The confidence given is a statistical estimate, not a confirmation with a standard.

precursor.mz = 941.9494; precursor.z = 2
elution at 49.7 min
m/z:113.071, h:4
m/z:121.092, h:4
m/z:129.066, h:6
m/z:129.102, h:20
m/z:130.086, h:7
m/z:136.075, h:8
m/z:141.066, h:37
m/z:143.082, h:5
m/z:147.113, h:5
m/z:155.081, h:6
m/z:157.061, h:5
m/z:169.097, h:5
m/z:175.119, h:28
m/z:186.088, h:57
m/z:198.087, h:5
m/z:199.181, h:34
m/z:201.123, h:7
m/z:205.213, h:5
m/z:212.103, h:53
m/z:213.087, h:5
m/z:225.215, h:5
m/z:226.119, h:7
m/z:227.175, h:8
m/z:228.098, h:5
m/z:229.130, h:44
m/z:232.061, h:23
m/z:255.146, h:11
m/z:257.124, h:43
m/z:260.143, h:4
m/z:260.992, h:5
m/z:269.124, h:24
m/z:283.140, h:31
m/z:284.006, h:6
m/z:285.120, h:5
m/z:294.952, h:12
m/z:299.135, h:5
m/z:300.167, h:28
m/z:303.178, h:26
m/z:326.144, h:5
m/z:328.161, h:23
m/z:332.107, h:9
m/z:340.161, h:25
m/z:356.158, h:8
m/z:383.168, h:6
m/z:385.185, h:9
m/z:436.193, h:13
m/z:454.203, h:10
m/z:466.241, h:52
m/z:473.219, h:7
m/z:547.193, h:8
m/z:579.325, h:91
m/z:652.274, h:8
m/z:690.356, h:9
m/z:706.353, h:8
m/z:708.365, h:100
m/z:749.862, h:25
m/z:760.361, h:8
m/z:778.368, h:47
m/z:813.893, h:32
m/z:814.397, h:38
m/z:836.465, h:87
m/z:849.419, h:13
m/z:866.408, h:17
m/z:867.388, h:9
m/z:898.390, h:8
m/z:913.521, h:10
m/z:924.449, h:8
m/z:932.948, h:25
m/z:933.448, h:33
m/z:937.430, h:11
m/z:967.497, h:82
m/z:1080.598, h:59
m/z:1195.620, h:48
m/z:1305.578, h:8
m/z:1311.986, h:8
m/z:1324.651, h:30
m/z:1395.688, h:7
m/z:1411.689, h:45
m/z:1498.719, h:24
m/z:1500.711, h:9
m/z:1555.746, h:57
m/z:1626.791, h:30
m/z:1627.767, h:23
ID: GGAAAGSSEDLMKELYQR
Probability: 0.99
Formula: C78H127N23O29S; Calculated mass: 1881.8891 Da; Backbone bonds with an ion: 15 of 17; Protein match: ADP-ribosylation factor-binding protein GGA1 (GGA1, Q9UJY5); Position in protein: 238-255; Organism: Homo sapiens; Observed mass: 1881.884 Da
Fragment ions:
129.07 int GA
136.08 immonium Y
143.08 int AA
175.12 y1
186.09 b3
229.13 a4
257.12 b4
260.14 int MK
300.17 a5
303.18 y2
328.16 b5
332.11 int SED
385.19 b6
454.20 b7-H2O
466.24 y3
579.33 y4
690.36 y5-H2O
706.35 y11^2
708.37 y5
749.86 y12^2
778.37 y13^2
813.89 y14^2
814.40 y14^2+i
836.47 y6
849.42 y15^2
898.39 b11-H2O
932.95 precursor-H2O^2
933.45 precursor-NH3^2
967.50 y7
1080.60 y8
1195.62 y9
1324.65 y10
1411.69 y11
1498.72 y12
1555.75 y13
1626.79 y14

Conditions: Species of origin: Homo sapiens. Fragment ions were generated by HCD.